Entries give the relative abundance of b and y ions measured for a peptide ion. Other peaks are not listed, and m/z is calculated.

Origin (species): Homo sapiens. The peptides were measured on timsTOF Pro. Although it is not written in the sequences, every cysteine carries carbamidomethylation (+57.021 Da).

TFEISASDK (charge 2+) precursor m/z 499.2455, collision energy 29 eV
262.140	531	y2
349.172	943	y3
420.209	418	y4
507.241	705	y5
620.325	818	y6
749.368	999	y7
896.436	375	y8

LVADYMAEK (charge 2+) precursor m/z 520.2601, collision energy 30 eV
213.160	321	b2
276.155	493	y2
478.233	304	y4
641.296	424	y5
756.323	343	y6
827.360	999	y7
926.429	283	y8

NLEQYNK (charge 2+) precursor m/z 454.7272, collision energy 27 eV
261.156	394	y2
424.219	999	y3
552.278	480	y4
681.320	708	y5
794.404	565	y6

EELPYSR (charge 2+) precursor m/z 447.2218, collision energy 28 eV
262.151	403	y2
425.214	480	y3
522.267	999	y4
635.351	421	y5
764.394	185	y6

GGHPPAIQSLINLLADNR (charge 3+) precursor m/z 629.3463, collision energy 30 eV
252.109	610	b3
289.162	399	y2
404.189	438	y3
475.226	905	y4
536.301	482	b11²⁺
588.310	989	y5
593.322	655	b12²⁺
630.336	280	b7
649.864	418	b13²⁺
701.394	580	y6
758.394	384	b8
815.437	999	y7
845.426	344	b9
928.521	369	y8
958.510	251	b10
1041.605	310	y9
1071.595	49	b11
1128.637	192	y10
1185.637	251	b12

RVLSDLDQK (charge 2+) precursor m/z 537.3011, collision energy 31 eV
369.261	422	b3
390.198	322	y3
571.320	350	b5
684.404	554	b6
705.341	422	y6
799.431	999	b7
927.489	340	b8

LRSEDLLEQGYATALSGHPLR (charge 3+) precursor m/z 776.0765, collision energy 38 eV
288.203	370	y2
385.256	770	y3
390.230	836	y7²⁺
425.748	577	y8²⁺
476.272	518	y9²⁺
478.756	740	b8²⁺
511.791	363	y10²⁺
522.315	444	y4
571.296	570	b10²⁺
579.336	459	y5
593.322	681	y11²⁺
601.294	141	b5
652.828	688	b11²⁺
666.368	274	y6
685.862	637	y13²⁺
688.346	762	b12²⁺
714.378	607	b6
750.384	651	y14²⁺
779.452	474	y7
827.462	533	b7
850.489	533	y8
951.537	244	y9
956.505	688	b8
971.487	999	b18²⁺
985.503	170	y18²⁺
1022.574	326	y10
1029.019	584	y19²⁺
1084.563	289	b9
1141.585	429	b10
1185.637	637	y11
1242.659	784	y12
1304.648	296	b11
1370.718	666	y13

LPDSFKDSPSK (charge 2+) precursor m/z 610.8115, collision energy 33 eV
211.144	298	b2
326.171	403	b3
418.230	348	y4
533.257	620	y5
661.352	105	y6
688.366	496	b6
803.393	999	b7
808.420	440	y7
890.425	546	b8
895.452	279	y8
987.478	602	b9
1010.479	577	y9
1107.532	410	y10

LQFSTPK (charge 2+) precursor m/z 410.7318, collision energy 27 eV
244.166	999	y2
345.213	688	y3
389.218	649	b3
432.245	435	y4
579.314	804	y5
707.372	480	y6

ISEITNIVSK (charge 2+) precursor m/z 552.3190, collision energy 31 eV
333.213	896	y3
658.341	474	b6
661.388	999	y6
774.472	836	y7
903.515	362	y8
990.547	620	y9

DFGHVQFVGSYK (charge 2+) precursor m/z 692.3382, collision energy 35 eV
397.208	999	y3
454.230	789	y4
457.183	727	b4
684.310	762	b6
700.366	464	y6
828.425	911	y7

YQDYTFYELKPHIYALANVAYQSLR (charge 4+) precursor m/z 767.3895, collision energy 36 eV
407.156	153	b3
503.294	356	y4
511.275	293	y9²⁺
666.357	751	y5
671.267	229	b5
737.394	999	y6
741.409	617	y13²⁺
793.370	700	b12²⁺
818.336	490	b6
931.443	675	b14²⁺
950.505	611	y8
966.962	210	b15²⁺
1021.543	382	y9
1023.504	827	b16²⁺
1059.023	388	b17²⁺
1116.044	452	b18²⁺
1223.526	312	b9
1368.727	445	y12